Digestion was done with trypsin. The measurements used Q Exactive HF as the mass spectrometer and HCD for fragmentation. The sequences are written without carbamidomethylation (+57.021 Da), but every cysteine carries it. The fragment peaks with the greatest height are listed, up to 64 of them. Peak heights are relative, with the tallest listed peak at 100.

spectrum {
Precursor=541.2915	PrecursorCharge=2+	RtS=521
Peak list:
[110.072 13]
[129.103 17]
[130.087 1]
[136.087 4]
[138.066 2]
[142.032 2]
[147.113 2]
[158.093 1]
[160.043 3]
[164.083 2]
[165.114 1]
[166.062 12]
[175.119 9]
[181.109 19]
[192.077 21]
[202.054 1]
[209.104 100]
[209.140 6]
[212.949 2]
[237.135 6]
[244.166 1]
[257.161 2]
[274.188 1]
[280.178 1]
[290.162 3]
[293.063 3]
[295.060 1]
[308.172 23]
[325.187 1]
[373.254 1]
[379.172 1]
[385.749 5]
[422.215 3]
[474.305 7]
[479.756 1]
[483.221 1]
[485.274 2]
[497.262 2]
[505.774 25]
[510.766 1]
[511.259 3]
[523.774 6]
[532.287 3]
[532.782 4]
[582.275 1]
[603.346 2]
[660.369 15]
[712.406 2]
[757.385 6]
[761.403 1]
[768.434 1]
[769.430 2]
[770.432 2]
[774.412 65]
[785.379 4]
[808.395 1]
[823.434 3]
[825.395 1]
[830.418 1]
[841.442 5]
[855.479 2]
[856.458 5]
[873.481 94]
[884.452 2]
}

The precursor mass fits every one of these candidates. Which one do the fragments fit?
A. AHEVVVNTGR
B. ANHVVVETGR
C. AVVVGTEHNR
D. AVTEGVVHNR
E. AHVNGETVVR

E

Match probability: 0.99
Annotated peaks: 209.104 (b2); 873.481 (y8); 774.412 (y7); 505.774 (y9 2+); 308.172 (b3); 181.109 (a2); 660.369 (y6); 110.072 (immonium H); 175.119 (y1); 474.305 (y4); 209.140 (internal-HV-CO); 757.385 (y7-NH3); 237.135 (internal-HV); 856.458 (y8-NH3); 532.782 (prec-NH3 2+); 532.287 (prec-H2O 2+); 422.215 (b4); 290.162 (b3-H2O); 257.161 (y2-NH3); 497.262 (y9-NH3 2+); 603.346 (y5); 274.188 (y2); 373.254 (y3); 808.395 (b8); 280.178 (a3); 158.093 (y1-NH3)